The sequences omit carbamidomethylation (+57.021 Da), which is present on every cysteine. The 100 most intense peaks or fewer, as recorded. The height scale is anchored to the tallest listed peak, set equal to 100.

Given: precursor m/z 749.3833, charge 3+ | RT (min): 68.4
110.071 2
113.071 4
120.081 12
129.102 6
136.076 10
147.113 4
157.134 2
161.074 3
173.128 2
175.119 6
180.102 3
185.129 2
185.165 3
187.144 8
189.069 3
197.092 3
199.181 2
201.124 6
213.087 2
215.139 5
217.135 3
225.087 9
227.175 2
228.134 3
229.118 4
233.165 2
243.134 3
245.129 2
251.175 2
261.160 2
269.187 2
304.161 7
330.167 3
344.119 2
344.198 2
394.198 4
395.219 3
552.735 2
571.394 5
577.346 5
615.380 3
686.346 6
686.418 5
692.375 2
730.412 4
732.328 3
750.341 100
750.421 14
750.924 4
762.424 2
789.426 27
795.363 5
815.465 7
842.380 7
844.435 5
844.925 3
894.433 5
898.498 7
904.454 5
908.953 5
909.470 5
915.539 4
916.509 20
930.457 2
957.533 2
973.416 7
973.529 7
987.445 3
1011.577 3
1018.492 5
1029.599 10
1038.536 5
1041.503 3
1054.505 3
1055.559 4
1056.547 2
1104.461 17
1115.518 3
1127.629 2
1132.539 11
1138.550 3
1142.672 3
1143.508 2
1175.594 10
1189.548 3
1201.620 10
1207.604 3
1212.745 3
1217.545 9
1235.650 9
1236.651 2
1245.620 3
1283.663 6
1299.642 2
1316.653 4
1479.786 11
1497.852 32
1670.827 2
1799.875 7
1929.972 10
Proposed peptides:
1) VMRPENDMMIITEDGIIIR	99%
Molecular formula: C95H164N26O30S3
Monoisotopic mass: 2245.1269 Da
Explained intensity: 18%
Peak annotations:
175.119: y1
571.394: y5
686.418: y6
815.465: y7
916.509: y8
1029.599: y9
1142.672: y10
930.457: y16^2
842.380: b7
973.416: b8
1104.461: b9
552.735: b9^2
1217.545: b10
898.498: y8-H2O
1011.577: y9-H2O
1189.548: a10

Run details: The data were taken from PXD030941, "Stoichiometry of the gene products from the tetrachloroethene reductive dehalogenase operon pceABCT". Cleavage enzyme: trypsin. Instrument of acquisition: Orbitrap Exploris 480.